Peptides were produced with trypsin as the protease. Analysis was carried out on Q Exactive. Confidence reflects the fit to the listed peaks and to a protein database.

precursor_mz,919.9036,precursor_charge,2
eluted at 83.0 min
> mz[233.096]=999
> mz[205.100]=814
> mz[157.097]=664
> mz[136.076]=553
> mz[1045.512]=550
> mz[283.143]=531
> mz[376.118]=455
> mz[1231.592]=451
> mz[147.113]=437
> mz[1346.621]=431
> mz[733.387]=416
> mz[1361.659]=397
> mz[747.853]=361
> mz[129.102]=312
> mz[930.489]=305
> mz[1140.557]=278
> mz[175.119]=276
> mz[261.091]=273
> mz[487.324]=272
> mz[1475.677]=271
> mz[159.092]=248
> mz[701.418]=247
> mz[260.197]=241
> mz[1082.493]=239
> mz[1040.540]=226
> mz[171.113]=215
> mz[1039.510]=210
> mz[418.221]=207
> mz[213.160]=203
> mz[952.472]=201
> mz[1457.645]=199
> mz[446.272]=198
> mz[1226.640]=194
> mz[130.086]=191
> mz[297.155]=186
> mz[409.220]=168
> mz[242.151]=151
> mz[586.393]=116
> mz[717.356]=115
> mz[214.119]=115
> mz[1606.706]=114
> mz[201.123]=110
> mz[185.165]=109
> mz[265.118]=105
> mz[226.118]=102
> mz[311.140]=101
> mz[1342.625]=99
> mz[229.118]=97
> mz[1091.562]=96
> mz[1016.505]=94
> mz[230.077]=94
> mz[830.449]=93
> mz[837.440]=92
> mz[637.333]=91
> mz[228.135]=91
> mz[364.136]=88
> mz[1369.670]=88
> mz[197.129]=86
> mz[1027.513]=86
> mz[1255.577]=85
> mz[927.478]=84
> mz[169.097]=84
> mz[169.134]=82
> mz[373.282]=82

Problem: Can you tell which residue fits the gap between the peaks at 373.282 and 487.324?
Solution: The separation is 114.042, consistent with asparagine (N) at residue mass 114.043.

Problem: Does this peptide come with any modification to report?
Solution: No reportable modification.

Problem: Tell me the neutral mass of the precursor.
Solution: First m/z − 1.00728, then × 2: 1837.793 Da.

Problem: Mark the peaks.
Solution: {"147.113": "y1 +K", "260.197": "y2 +L", "373.282": "y3 +L", "487.324": "y4 +N", "586.393": "y5 +V", "701.418": "y6 +D", "930.489": "y8 +ND", "1045.512": "y9 +D", "1231.592": "y10 +W", "1346.621": "y11 +D", "1475.677": "y12 +E", "1606.706": "y13 +M", "233.096": "b2 +TM", "364.136": "b3 +M", "129.102": "y1-H2O", "130.086": "y1-NH3", "1027.513": "y9-H2O", "1457.645": "y12-H2O", "205.100": "a2", "214.119": "internal-VN", "228.135": "internal-NL", "230.077": "internal-DN", "261.091": "internal-ME", "376.118": "internal-MED", "159.092": "imm. W"}

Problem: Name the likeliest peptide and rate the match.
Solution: TMMEDWDNDDVNLLK [very high, 99%]

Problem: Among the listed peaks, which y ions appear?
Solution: y1, y2, y3, y4, y5, y6, y8, y9, y10, y11, y12 and y13.